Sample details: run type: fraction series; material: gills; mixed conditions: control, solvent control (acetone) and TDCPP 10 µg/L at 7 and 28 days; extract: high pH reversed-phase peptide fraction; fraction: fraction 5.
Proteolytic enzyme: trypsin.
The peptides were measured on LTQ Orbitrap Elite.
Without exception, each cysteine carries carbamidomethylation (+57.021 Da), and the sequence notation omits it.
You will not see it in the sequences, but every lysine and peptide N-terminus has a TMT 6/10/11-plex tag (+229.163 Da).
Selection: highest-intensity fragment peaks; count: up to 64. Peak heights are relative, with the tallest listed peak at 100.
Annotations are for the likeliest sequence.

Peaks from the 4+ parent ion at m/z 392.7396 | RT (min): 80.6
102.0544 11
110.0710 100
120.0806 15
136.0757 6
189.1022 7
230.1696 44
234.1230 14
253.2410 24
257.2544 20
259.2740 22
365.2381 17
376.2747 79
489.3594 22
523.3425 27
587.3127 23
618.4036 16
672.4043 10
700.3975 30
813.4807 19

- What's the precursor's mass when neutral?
  Applying (m/z − 1.00728) × 4 yields 1566.929 Da.

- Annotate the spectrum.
  y1+ +K at 376.2747, y2+ +I at 489.3594, y3+ +E at 618.4036, b3+ +YHG at 587.3127, b4+ +I at 700.3975, b5+ +L at 813.4807, a1+ at 365.2381, a4+ at 672.4043, immonium E at 102.0544, immonium H at 110.0710, immonium Y at 136.0757, cleaved tag at 230.1696

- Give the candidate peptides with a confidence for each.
  1. YHGILHEIK (prob. 0.99)